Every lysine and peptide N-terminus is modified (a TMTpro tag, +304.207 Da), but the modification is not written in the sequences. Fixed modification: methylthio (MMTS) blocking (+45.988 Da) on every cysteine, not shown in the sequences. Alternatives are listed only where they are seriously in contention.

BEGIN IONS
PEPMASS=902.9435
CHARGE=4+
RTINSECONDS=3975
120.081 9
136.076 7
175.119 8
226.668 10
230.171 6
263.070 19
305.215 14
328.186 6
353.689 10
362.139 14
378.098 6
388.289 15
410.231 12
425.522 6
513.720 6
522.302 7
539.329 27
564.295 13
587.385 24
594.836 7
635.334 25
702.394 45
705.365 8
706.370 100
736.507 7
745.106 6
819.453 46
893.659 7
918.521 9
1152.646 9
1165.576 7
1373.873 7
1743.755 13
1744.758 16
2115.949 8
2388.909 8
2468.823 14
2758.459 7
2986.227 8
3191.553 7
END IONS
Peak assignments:
175.119  y1 +R
539.329  y5
702.394  y6 +Y
1743.755  y15
1165.576  y18²⁺ +PGK
564.295  b3 +SGD
635.334  b4 +A
706.370  b5 +A
819.453  b6 +I
918.521  b7 +V
522.302  y5-NH3
263.070  DM(+15.99) internal
328.186  IVD internal
362.139  VDM(+15.99) internal
378.098  PMC internal
587.385  PGK internal
120.081  immonium F
136.076  immonium Y
305.215  whole tag
1744.758  y15 13C
Leading candidate: SGDAAIVDM(+15.99)VPGKPMCVESFSDYPPLGR [90%]
PTMs: oxidation on M9 | Formula: C145[13C]14H252N34[15N]4O48S4 | Calculated mass: 3607.7680 Da | Precursor mass error: -6.4 ppm | Explained intensity: 71% | Bond coverage: 10 of 27 | Stretches of unproven order: S1-D3, D8-V10, P11-K13, P14-D22, P24-G27

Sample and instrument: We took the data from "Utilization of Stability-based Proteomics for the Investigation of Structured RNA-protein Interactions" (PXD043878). The biological source of the sample is Homo sapiens. Experimental condition: strain: LNCaP; material: nuclear lysate. Protease for the digest: trypsin. Fragmentation was carried out by HCD, with Orbitrap Exploris 480 as the instrument.